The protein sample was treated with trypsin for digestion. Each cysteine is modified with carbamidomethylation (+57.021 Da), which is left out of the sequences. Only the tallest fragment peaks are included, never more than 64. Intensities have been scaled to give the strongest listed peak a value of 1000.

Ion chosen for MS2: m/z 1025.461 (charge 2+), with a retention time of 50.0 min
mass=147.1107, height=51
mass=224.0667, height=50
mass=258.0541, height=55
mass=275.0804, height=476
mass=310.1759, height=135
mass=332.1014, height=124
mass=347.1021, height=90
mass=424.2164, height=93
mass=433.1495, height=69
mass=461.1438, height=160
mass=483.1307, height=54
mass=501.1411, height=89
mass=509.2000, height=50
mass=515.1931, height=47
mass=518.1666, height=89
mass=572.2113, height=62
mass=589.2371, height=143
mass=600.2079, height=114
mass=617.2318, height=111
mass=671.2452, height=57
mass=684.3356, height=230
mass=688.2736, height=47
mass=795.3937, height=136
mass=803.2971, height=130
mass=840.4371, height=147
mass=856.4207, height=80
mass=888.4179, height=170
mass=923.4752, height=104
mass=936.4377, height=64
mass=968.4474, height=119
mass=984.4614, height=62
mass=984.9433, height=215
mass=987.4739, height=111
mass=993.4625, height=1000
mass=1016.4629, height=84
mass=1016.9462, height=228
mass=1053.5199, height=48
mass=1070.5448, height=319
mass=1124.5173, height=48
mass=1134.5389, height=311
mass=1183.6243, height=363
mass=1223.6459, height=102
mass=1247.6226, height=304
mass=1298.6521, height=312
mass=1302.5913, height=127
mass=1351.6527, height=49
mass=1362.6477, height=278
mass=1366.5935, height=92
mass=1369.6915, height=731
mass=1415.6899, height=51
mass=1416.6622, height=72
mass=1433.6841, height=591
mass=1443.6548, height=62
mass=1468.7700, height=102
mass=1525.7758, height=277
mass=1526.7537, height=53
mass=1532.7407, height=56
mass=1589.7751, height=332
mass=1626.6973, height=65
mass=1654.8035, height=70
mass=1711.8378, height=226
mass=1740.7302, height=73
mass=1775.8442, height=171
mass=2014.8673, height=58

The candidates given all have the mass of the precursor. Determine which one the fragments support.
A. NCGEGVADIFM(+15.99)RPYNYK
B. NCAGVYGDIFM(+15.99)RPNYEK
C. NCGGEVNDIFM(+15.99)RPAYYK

NCGEGVADIFM(+15.99)RPYNYK (A). Matched b and y ion counts: 26 for A, 5 for B and 12 for C.

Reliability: 0.99
Ion assignments: y1 at 147.11, y2 at 310.18, y3 at 424.22, y5 at 684.34, y6 at 840.44, y7 at 987.47, y8 at 1134.54, y9 at 1247.62, y10 at 1362.65, y11 at 1433.68, y12 at 1532.74, y13 at 1589.78, y13^2 at 795.39, y15 at 1775.84, y15^2 at 888.42, y16^2 at 968.45, b2 at 275.08, b3 at 332.10, b4 at 461.14, b5 at 518.17, b6 at 617.23, b7 at 688.27, b8 at 803.30, b12 at 1366.59, b14 at 1626.70, b15 at 1740.73, y7-CH4SO at 923.48, y8-CH4SO at 1070.54, y9-CH4SO at 1183.62, y10-CH4SO at 1298.65, y11-CH4SO at 1369.69, y11-H2O at 1415.69, y11-NH3 at 1416.66, y13-CH4SO at 1525.78, y15-CH4SO at 1711.84, y15-CH4SO^2 at 856.42, y16-CH4SO^2 at 936.44, b2-NH3 at 258.05, b5-NH3 at 501.14, b6-NH3 at 600.21, b7-NH3 at 671.25, b12-CH4SO at 1302.59, a4 at 433.15, a6 at 589.24, p-CH4SO^2 at 993.46, p-H2O^2 at 1016.46, p-NH3^2 at 1016.95, CGE internal at 347.10